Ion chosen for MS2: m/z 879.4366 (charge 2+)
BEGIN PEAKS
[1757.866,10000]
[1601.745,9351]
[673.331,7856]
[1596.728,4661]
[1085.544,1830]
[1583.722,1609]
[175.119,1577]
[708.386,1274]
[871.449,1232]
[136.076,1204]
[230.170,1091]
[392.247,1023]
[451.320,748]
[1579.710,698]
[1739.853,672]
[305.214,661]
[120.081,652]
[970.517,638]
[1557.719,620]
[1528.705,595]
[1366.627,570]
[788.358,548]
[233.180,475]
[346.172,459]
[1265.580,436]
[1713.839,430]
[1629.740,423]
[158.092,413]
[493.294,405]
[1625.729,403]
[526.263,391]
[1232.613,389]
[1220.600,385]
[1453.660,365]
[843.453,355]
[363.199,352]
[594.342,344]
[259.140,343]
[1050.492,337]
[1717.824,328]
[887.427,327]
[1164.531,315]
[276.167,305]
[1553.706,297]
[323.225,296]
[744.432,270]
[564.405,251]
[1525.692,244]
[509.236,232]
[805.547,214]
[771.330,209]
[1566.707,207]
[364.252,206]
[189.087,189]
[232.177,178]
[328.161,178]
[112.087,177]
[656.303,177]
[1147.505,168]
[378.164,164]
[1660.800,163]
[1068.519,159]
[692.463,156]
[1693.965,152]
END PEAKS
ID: [TMTpro]-STTNYVDFYSTR [very strong, 99%]
Modifications: a TMTpro tag on the N-terminus | Error: -0.4 ppm | Source protein: Plakophilin-4 isoform X1 (PKP4, A0A9F2R806) | Location: 987-998 | Species: Python bivittatus | Stretches of unproven order: none
Identified fragments:
112.09	imm R-NH3
120.08	imm F
136.08	imm Y
158.09	y1-NH3
175.12	y1
189.09	internal ST
259.14	y2-NH3
276.17	y2
305.21	intact tag
346.17	y3-NH3
363.20	y3
364.25	a1
378.16	internal YVD
392.25	b1
493.29	b2
509.24	y4-NH3
526.26	y4
594.34	b3
656.30	y5-NH3
673.33	y5
708.39	b4
771.33	y6-NH3
788.36	y6
843.45	a5
871.45	b5
887.43	y7
970.52	b6
1050.49	y8
1068.52	b7-NH3
1085.54	b7
1147.51	y9-NH3
1164.53	y9
1232.61	b8
1265.58	y10
1366.63	y11
1757.87	precursor

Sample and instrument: Taxon: Python bivittatus. Experimental condition: material: heart ventricle tissue; mixed: pooled feeding timepoints (TMT multiplex). Proteins were subjected to digestion with trypsin. Run on Q Exactive HF-X. Where isotope peaks gave a fragment's charge, it was converted to its singly charged m/z.